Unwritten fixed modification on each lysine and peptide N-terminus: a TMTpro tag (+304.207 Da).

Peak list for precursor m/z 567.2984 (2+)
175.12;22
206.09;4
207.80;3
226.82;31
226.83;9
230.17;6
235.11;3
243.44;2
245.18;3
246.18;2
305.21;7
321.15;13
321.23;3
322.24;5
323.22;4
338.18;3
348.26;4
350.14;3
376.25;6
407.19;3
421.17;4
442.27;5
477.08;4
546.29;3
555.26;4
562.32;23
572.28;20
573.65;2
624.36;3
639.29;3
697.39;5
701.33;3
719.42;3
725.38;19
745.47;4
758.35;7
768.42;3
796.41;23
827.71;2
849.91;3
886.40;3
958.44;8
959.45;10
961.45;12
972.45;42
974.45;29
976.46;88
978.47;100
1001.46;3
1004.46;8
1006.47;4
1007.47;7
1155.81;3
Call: AGQ(deam)YAYR [very strong, 99%]
Modified residues: deamidation on Q3; Intensity explained: 28%; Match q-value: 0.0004; Neutral mass: 1132.582 Da
What each peak is: 175.12 -> y_1, 305.21 -> tag ion, 321.15 -> y_2-NH3, 338.18 -> y_2, 348.26 -> a_1, 350.14 -> int(GQ(deam)Y), 376.25 -> b_1, 421.17 -> int(GQ(deam)YA), 555.26 -> y_4-NH3, 562.32 -> b_3, 572.28 -> y_4, 697.39 -> a_4, 701.33 -> y_5, 725.38 -> b_4, 758.35 -> y_6, 768.42 -> a_5, 796.41 -> b_5

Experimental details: The protease here was trypsin. Source instrument: Orbitrap Fusion Lumos.